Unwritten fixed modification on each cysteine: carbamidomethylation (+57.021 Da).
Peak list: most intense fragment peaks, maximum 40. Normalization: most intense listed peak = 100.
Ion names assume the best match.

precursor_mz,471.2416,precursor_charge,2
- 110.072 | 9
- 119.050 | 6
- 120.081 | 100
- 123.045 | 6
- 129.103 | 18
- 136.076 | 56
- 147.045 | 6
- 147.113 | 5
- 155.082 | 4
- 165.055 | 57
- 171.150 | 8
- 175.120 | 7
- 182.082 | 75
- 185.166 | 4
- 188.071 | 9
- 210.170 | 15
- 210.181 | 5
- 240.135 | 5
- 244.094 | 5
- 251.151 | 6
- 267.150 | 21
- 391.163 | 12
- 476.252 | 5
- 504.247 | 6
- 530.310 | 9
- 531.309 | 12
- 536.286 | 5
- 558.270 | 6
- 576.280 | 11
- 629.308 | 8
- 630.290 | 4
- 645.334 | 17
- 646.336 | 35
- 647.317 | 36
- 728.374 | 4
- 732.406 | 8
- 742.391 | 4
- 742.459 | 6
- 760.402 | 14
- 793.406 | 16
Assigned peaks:
182.082: y1 +Y
576.280: b5
647.317: b6 +A
760.402: b7 +I
240.135: b2-17
558.270: b5-18
629.308: b6-18
630.290: b6-17
742.391: b7-18
732.406: a7
244.094: int. GDA
391.163: int. FGDA
120.081: imm(F)
136.076: imm(Y)
Best match: KQFGDAIY (prob. 0.70)
Precursor neutral mass: 940.469 Da

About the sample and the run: The sample is from Drosophila melanogaster. Proteins were cut into peptides with trypsin. The spectra were recorded with HCD fragmentation.